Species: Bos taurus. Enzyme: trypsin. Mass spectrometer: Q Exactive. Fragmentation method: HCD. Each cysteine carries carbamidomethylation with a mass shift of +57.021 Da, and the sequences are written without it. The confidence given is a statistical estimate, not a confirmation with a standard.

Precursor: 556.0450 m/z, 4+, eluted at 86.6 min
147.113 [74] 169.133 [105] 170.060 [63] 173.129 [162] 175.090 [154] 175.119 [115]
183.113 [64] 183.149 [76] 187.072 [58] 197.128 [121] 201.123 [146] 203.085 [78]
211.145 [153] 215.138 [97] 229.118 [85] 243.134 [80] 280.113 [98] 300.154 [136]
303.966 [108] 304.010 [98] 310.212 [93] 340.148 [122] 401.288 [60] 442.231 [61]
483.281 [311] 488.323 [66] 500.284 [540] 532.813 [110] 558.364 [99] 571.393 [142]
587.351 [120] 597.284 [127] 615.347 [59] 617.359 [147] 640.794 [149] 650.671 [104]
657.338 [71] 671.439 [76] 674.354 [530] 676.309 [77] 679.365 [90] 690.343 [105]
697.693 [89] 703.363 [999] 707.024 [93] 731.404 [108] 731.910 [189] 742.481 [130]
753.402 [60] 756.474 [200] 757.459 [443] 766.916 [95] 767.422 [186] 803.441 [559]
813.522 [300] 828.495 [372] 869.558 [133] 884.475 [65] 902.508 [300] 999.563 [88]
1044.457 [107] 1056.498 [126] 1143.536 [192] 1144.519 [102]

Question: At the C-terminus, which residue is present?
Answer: It is arginine (R).

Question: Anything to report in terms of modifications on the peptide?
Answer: The answer is no.

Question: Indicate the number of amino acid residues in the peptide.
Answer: It contains 20 residues.

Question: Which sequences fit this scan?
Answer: LSAEQLRDDEVHAGLGELLR
Certainty: 0.99

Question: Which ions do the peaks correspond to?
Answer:
m/z 173.129: a2
m/z 175.119: y1
m/z 183.113: b2-H2O
m/z 201.123: b2
m/z 300.154: internal LGE
m/z 401.288: y3
m/z 442.231: internal AEQL
m/z 483.281: y9^2+
m/z 532.813: y10^2+
m/z 587.351: y5
m/z 650.671: y17^3+
m/z 674.354: y18^3+
m/z 703.363: y19^3+
m/z 757.459: y7
m/z 828.495: y8